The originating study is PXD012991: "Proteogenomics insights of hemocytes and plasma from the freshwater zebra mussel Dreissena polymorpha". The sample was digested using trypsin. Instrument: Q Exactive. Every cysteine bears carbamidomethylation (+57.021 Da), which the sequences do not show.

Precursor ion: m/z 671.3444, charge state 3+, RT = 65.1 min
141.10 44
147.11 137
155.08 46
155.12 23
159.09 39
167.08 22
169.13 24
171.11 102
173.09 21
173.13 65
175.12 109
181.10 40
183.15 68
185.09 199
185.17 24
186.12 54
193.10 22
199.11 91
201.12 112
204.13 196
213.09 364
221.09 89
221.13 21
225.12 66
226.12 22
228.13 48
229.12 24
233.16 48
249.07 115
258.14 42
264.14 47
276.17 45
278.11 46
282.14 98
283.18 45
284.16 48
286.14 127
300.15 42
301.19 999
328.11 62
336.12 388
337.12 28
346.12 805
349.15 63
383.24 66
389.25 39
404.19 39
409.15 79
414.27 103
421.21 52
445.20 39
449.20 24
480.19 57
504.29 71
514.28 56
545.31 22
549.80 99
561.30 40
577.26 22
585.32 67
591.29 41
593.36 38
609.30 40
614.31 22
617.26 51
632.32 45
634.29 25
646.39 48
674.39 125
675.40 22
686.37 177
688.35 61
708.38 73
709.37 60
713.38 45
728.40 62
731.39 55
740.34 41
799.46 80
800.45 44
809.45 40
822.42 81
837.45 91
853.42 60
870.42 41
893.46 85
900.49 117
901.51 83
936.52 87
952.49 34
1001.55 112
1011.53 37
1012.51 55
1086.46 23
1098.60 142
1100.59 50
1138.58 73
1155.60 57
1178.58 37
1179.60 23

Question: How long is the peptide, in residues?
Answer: 18 residues in total.

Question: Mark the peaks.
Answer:
249.07  y2
346.12  y3
445.20  y4
276.17  b2
389.25  b3
504.29  b4
561.30  b5
674.39  b6
837.45  b7
936.52  b8
1138.58  b10
328.11  y3-H2O
186.12  b3-H2O^2
646.39  a6

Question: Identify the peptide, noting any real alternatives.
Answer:
#1 KFLDGIYVSDKTTVVPDD: 99%

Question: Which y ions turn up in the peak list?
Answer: y2, y3 and y4.

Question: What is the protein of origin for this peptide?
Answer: Large ribosomal subunit protein uL6 (DPMN_097829, A0A9D4LCF1), residues 172 to 189; number of other genes with the same peptide: 1.

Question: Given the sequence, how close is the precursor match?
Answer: A theoretical m/z of 671.3456 puts the error at -1.8 ppm.